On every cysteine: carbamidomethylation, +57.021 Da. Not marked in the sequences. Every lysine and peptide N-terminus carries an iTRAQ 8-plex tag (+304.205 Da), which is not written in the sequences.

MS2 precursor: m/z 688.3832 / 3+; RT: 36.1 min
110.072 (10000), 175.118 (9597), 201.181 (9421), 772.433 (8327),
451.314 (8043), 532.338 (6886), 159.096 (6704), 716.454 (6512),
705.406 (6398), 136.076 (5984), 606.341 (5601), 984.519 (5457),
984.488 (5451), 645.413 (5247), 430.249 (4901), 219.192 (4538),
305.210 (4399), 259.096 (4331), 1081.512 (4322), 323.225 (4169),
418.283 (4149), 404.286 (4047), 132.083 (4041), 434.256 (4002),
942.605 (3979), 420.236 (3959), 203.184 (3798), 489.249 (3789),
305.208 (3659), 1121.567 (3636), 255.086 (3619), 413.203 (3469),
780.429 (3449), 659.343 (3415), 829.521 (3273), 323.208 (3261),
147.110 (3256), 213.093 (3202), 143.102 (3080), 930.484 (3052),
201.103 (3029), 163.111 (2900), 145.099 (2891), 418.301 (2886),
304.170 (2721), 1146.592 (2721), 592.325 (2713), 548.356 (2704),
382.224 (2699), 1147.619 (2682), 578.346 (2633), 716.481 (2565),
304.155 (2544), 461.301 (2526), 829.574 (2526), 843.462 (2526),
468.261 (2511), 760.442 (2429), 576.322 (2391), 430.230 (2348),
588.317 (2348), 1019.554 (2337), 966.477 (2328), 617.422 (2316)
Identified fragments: 175.118: y1, 304.155: y2, 489.249: y5, 659.343: y7, 772.433: y8, 984.519: y10, 1121.567: y11, 418.301: b1, 532.338: b2, 645.413: b3, 716.454: b4, 829.521: b5, 942.605: b6, 966.477: y10-H2O, 617.422: a3, 110.072: imm H, 305.210: tag ion
Proposed peptide: LNIAIIHPDLGIGGAER 0.99
Modifications: only the fixed ones
Calculated mass: 2062.1842 Da
Precursor error: -27.3 ppm
Share of listed intensity explained: 32%
Bond coverage: 12 of 16
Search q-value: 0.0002
Observed mass: 2062.128 Da
Residues the ladder does not order: P8-D9, G11-I12, G13-A15

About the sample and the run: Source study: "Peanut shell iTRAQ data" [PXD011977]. The material is from Arachis hypogaea. The peptides result from digestion with trypsin. Measured on TripleTOF 5600.